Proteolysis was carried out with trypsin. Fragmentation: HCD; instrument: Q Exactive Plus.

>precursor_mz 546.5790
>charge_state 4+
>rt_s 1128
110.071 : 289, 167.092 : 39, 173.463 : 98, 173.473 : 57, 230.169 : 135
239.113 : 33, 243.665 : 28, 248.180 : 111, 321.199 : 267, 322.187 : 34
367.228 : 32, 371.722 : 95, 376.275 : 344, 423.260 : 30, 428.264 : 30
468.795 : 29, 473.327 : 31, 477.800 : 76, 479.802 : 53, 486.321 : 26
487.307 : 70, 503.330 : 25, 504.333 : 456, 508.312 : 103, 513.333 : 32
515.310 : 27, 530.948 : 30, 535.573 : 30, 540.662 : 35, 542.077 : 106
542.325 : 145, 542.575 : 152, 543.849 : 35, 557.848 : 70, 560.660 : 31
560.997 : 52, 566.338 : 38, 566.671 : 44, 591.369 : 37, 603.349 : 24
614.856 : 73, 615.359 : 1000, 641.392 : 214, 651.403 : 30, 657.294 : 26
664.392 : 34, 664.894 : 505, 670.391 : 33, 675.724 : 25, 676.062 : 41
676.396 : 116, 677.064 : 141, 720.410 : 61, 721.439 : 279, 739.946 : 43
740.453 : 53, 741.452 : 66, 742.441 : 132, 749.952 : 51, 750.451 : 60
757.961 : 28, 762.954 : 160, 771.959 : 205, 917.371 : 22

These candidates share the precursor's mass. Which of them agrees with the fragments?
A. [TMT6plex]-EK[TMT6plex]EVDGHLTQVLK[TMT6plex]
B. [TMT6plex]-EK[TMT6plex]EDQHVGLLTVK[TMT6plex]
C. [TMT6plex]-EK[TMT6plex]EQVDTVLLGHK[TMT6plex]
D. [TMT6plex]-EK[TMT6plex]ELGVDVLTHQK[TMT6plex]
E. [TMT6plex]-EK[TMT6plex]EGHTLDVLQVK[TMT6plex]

Candidate D. Matched fragment ions of the b and y series: 3 for A, 3 for B, 4 for C, 18 for D and 4 for E.

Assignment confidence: 0.99
Assigned peaks: 110.071 [imm. H], 230.169 [cleaved tag], 239.113 [internal-TH], 321.199 [y3++], 371.722 [y4++], 376.275 [y1], 423.260 [b3++], 428.264 [y5++], 468.795 [y6-H2O++], 477.800 [y6++], 479.802 [b4++], 486.321 [y2-H2O], 487.307 [y2-NH3], 504.333 [y2], 508.312 [b5++], 542.077 [precursor-H2O++++], 542.325 [precursor-NH3++++], 542.575 [precursor-NH3++++ M+1], 557.848 [b6++], 560.660 [b11+++], 560.997 [b11+++ M+1], 603.349 [b12+++], 615.359 [b7++], 641.392 [y3], 664.894 [b8++], 721.439 [b9++], 742.441 [y4], 762.954 [b10-H2O++], 771.959 [b10++]
Apparently also in the isolation window: [TMT6plex]-TFLEMESHEER (3+), giving 591.369 [b3], 657.294 [y5], 720.410 [b4], 917.371 [y7]